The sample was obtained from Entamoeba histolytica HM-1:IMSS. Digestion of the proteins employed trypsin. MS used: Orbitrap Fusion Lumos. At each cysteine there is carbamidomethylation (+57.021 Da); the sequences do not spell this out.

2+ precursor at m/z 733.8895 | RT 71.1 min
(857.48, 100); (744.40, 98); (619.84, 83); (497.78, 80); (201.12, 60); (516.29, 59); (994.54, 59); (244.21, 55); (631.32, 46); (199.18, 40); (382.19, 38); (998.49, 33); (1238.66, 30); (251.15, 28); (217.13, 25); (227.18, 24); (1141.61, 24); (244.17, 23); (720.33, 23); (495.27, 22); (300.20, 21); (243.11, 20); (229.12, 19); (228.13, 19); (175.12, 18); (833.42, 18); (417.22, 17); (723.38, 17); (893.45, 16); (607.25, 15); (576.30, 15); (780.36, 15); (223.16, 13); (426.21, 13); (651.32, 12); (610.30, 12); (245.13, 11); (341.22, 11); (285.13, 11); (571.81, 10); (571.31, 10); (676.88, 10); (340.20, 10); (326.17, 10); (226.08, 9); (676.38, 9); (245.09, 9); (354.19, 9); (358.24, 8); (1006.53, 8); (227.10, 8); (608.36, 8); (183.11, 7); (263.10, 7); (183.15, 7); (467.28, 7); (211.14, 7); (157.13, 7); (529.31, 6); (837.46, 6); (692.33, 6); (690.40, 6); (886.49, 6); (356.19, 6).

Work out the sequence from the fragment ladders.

Precursor neutral mass is 1465.764 Da (m/z 733.8895, charge state 2+).

Reading the y ions from the C-terminus, with water plus a proton (19.018) as the start:
y1 175.12: +156.10 = R
y ion 417.22: +242.10 = possibly N + Q (order not shown)
y ion 516.29: +99.07 = V
y ion 631.32: +115.03 = D
y ion 744.40: +113.08 = L/I
y ion 857.48: +113.08 = L/I
y ion 994.54: +137.06 = H
y ion 1141.61: +147.07 = F
y ion 1238.66: +97.05 = P
From the final y ion to the full peptide (MH+): 228.11 = possibly D + L/I, or E + V, or M + P (order not shown)

Stepping through the b ions from the N-terminus, beginning from a proton (1.007):
b2 229.12: +228.11 = possibly D + L/I, or E + V, or M + P (order not shown)
b3 326.17: +97.05 = P
b5 610.30: +284.13 = possibly F + H (order not shown)
b6 723.38: +113.08 = L/I

From these steps alone: [228.11]PFHLLDV[242.10]R. Read L as L or I.

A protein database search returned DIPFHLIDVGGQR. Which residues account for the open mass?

228.11 = DI (calculated 228.111)
242.10 = GGQ (calculated 242.102)
Calculated mass 1465.768 Da; observed 1465.764 Da.

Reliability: 0.99
Fragment ions:
175.12  y(1)
183.15  int IP-CO
199.18  int LI-CO
201.12  a(2)
211.14  int IP
217.13  int PF-CO
223.16  int HL-CO
227.18  int LI
229.12  b(2)
243.11  int GGQ
245.13  int PF
251.15  int HL
285.13  int FH
326.17  b(3)
382.19  int PFH
417.22  y(4)
495.27  int IPFH
497.78  y(9)++
516.29  y(5)
571.31  y(10)++
571.81  y(10)++ iso1
608.36  int PFHLI
610.30  b(5)
619.84  y(11)++
631.32  y(6)
676.38  y(12)++
676.88  y(12)++ iso1
723.38  b(6)
744.40  y(7)
857.48  y(8)
994.54  y(9)
1141.61  y(10)
1238.66  y(11)
Probably mixed in: FDEALLEGFQSGR/2 at m/z 734.86, with b(2) 263.10, y(6) 651.32, y(7) 780.36, y(8) 893.45, y(9) 1006.53